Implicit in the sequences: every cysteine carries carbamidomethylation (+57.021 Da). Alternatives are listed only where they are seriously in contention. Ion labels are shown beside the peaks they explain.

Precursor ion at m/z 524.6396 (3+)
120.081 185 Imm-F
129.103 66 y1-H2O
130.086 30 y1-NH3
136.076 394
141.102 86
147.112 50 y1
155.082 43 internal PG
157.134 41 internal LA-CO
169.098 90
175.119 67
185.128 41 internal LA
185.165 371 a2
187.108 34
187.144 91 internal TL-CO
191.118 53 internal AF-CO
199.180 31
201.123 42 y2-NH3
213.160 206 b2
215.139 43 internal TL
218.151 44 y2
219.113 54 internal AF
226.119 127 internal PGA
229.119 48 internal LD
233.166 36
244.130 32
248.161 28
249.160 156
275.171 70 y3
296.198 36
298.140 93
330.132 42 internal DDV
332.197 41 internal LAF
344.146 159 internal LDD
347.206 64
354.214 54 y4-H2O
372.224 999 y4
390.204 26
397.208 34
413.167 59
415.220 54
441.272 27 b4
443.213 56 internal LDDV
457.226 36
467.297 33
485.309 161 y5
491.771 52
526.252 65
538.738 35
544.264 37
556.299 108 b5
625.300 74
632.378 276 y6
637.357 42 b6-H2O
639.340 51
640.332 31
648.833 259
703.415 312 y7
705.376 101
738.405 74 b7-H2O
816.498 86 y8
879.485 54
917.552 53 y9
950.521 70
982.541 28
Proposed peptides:
1. VILDDVTLAFLPGAK (confident, 99%)
Calculated monoisotopic mass: 1570.8970 Da
Error: -0.0 ppm
Bond coverage: 12 of 14
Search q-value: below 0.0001
Protein's organism: Frankia alni
Precursor neutral mass: 1570.897 Da
Order not fixed by the main ion series: V1-I2, L3-D4

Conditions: Sampled organism(s): Frankia alni ACN14a. Sample details: strain: ACN14a. Proteins were subjected to digestion with trypsin. MS used: Q Exactive.